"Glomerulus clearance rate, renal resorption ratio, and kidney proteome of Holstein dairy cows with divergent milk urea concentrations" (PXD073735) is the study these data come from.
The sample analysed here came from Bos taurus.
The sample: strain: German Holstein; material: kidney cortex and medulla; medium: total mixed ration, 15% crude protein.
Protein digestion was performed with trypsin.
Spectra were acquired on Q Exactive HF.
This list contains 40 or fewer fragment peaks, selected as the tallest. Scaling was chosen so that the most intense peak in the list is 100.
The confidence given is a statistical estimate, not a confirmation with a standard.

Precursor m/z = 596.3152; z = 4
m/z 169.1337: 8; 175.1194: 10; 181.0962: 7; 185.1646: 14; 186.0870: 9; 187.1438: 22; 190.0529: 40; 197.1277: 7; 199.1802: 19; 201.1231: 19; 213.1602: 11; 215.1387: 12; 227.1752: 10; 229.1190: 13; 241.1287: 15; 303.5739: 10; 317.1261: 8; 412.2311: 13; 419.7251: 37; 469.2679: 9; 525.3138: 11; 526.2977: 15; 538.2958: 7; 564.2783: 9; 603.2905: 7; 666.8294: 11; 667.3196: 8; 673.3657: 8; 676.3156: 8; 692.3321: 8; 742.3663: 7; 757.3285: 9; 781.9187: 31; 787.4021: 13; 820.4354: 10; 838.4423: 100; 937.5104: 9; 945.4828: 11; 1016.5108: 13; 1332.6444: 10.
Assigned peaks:
- 412.2311: y3
- 525.3138: y4
- 838.4423: y7
- 419.7251: y7^2+
- 937.5104: y8
- 186.0870: b3
- 317.1261: b4
- 1332.6444: b14
- 666.8294: b14^2+
- 820.4354: y7-H2O
- 564.2783: internal PTDIH
- 692.3321: internal PTDIHQ
Suggested sequence: AGGMATTGKETVLDIVPTDIHQK, probability 90%
Mods: none
Molecular formula: C102H172N28O35S
Calculated monoisotopic mass: 2381.2261 Da
Error: +2.4 ppm
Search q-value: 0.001
Species: Bos taurus
Neutral mass: 2381.232 Da
Residues the ladder does not order: A1-G3, A5-D14, P17-D19, H21-K23